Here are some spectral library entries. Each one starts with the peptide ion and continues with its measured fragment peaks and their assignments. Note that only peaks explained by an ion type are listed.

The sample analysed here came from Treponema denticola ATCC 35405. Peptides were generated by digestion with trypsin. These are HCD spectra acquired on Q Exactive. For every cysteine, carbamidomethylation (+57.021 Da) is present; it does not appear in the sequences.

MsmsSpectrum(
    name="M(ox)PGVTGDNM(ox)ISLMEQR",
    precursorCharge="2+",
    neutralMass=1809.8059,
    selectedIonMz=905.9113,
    x=[158.0926, 175.1194, 181.0974, 217.0997, 238.1188, 245.0961, 254.1503, 284.1063, 286.1504, 302.1176, 303.1779, 315.1668, 337.1889, 373.1910, 388.1450, 401.1852, 415.1965, 432.2253, 438.2363, 484.2194, 527.2468, 563.2652, 676.3475, 763.3780, 800.3977, 832.4048, 859.4380, 876.4609, 1023.4850, 1073.5466, 1137.5386, 1188.5726, 1245.5907, 1252.5752, 1309.5934, 1346.6383, 1393.6039, 1410.6287, 1445.7031, 1502.7233],
    I=[4.75, 43.29, 40.70, 5.15, 27.47, 54.88, 22.11, 10.45, 4.98, 25.95, 48.63, 9.05, 28.42, 25.32, 3.91, 15.56, 4.36, 18.18, 4.22, 5.33, 4.78, 20.90, 18.02, 58.11, 4.15, 3.86, 9.50, 39.09, 4.25, 41.26, 10.93, 17.36, 57.42, 4.09, 14.55, 100.00, 4.66, 23.10, 18.82, 24.44],
    ann=["y_1-17", "y_1", "b_2-64", "a_2", "b_3-64", "b_2", "PGV internal", "b_3-18", "y_2-17", "b_3", "y_2", "GVTG internal", "b_4-64", "a_4", "TGDN internal", "b_4", "y_3-17", "y_3", "b_5-64", "b_5-18", "PGVTGD internal", "y_4", "y_5", "y_6", "y_15-64^2", "y_15^2", "y_7-17", "y_7", "y_8", "y_9-64", "y_9", "y_10-64", "y_11-64", "y_10", "y_11", "y_12-64", "y_12-17", "y_12", "y_13-64", "y_14-64"]
)
Confidence: high, 99%

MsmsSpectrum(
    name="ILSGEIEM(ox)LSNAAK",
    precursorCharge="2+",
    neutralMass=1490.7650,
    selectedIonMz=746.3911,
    x=[129.1025, 130.0864, 147.1131, 199.1809, 200.1403, 201.1239, 218.1513, 227.1758, 240.1346, 256.0922, 258.1448, 273.1186, 274.1031, 289.1869, 300.1575, 386.2034, 387.1877, 390.1691, 403.2323, 472.2743, 482.2661, 490.2630, 500.2777, 603.3483, 686.3867, 750.3829, 815.4271, 879.4268, 928.5115, 992.5092, 1114.5747, 1201.6099, 1265.6083],
    I=[55.86, 20.53, 32.37, 100.00, 5.89, 22.09, 11.71, 38.33, 11.22, 6.16, 9.57, 8.06, 37.33, 9.39, 7.51, 8.60, 21.30, 6.29, 13.99, 4.91, 4.46, 32.25, 4.86, 15.59, 14.42, 11.49, 21.77, 18.85, 13.66, 10.50, 8.39, 26.93, 11.93],
    ann=["y_1-18", "y_1-17", "y_1", "a_2", "y_2-18", "y_2-17", "y_2", "b_2", "LSG-18 internal", "SGE-18 internal", "LSG internal", "SNA internal", "SGE internal", "y_3", "GEI internal", "y_4-17", "LSGE internal", "IEM(ox) internal", "y_4", "a_5", "b_5-18", "y_5", "b_5", "y_6", "y_7-64", "y_7", "y_8-64", "y_8", "y_9-64", "y_9", "y_11-64", "y_12-64", "y_12"]
)
Confidence: high, 99%